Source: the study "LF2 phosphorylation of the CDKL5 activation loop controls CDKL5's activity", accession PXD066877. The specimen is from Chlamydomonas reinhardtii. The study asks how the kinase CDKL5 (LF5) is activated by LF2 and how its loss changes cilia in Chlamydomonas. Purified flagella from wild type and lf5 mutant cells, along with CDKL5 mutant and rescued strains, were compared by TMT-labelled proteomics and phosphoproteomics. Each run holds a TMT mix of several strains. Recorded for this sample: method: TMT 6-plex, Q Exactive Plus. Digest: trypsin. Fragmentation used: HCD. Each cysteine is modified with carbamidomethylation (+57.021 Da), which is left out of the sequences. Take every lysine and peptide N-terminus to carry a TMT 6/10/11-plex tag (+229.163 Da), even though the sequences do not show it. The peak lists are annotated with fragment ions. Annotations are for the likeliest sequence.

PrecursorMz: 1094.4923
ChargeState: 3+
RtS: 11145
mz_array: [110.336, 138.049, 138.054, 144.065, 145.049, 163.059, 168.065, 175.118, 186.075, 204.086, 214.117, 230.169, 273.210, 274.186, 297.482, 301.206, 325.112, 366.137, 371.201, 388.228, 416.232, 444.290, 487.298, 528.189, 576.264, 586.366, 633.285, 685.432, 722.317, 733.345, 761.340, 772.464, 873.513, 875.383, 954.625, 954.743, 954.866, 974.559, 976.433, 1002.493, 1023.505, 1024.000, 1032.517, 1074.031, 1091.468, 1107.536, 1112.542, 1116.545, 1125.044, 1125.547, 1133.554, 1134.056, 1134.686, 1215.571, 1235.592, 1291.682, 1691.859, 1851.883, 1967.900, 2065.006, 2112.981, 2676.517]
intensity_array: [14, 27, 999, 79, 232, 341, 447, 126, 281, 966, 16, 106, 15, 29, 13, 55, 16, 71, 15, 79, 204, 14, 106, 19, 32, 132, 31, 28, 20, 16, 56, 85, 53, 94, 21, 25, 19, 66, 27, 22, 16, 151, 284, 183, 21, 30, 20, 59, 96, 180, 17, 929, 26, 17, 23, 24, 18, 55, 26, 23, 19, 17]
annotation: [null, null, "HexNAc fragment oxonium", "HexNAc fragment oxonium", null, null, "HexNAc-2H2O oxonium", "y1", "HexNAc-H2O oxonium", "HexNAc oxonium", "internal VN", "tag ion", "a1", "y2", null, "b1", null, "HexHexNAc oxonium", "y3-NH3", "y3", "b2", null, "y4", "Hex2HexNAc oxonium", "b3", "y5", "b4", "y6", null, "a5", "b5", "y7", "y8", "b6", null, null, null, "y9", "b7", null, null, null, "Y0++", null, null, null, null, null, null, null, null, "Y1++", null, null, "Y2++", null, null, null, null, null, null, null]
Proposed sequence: ADCGQNTN[Glycan:HexNAc2Hex5]TTSVVVNVR via the M+1 peak, very likely
Modified residues: an N-glycan of composition HexNAc2Hex5 on N8 | Monoisotopic mass: 3279.4497 Da | Matched intensity: 76% | Bond coverage: 16 of 16 | Protein's organism: Chlamydomonas reinhardtii | Order not shown by the fragments: none